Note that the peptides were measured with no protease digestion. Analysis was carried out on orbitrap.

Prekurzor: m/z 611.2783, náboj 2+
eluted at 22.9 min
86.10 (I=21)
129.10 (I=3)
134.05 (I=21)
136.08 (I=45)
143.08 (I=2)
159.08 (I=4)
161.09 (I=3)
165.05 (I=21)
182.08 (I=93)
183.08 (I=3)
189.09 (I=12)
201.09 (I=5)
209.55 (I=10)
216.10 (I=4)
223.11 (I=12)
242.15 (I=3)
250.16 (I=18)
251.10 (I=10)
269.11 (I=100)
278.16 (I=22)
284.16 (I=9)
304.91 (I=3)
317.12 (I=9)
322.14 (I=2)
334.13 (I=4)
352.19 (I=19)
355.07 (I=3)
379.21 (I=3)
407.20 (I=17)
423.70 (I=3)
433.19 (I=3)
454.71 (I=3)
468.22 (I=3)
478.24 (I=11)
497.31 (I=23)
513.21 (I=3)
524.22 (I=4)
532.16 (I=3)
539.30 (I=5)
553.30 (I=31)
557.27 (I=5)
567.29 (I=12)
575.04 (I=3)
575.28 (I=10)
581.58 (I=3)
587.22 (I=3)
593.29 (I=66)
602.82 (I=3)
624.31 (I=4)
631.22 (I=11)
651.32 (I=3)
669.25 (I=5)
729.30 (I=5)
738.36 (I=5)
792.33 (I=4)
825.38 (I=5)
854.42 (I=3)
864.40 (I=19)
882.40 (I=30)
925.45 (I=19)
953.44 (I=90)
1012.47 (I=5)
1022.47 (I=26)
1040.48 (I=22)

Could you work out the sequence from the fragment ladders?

For the precursor at m/z 611.2783 in charge state 2+, the neutral mass is 1220.542 Da.

Take water plus a proton (19.018) as the start and read the y series from the C-terminus:
y1 182.08: +163.06 = Y
y2 269.11: +87.03 = S
y ion 792.33: +523.22 = residues left unassigned
From: last y ion; to: whole peptide (MH+); difference: 429.22 = residues left unassigned

b-ion ladder, read starting at the N-terminus, from a single proton (1.007):
b2 189.09: +188.08 = possibly S + T (order not shown)
b ion 567.29: +378.20 = residues left unassigned
b ion 624.31: +57.02 = G
b ion 738.36: +114.05 = N
b ion 825.38: +87.02 = S
b ion 882.40: +57.02 = G
b ion 953.44: +71.04 = A
b ion 1040.48: +87.04 = S
Last b -> MH+ - H2O (whole peptide): 163.06 = Y

Between the cleavages of b 189.09 and y 792.33, by the precursor mass: 241.14 = possibly L/I + Q (order not shown)
Between the cleavages of b 567.29 and y 792.33, by the precursor mass: 137.06 = H

Result: {188.08}{241.14}HGNSGASY, incomplete where a mass is shown.

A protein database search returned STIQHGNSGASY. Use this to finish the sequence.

Gap 188.08 -> ST (188.080)
Gap 241.14 -> IQ (241.143)
The whole peptide comes to 1220.542 Da, against 1220.542 measured.

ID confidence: 99%
Fragment annotation: y(2) = 269.11, y(1) = 182.08, b(10) = 953.44, imm Y = 136.08, b(9) = 882.40, b(11)-H2O = 1022.47, b(11) = 1040.48, imm L/I = 86.10, a(10) = 925.45, b(9)-H2O = 864.40, b(2) = 189.09, b(5) = 567.29, y(2)-H2O = 251.10, b(3)-H2O = 284.16, b(7) = 738.36, b(8) = 825.38, a(5) = 539.30, internal-SGA = 216.10, b(6) = 624.31, internal-AS = 159.08, y(8) = 792.33, a(9) = 854.42, b(9)-NH3^2+ = 433.19, a(2) = 161.09, b(10)-H2O^2+ = 468.22, internal-IQH = 379.21, internal-IQ = 242.15, y(3)-H2O = 322.14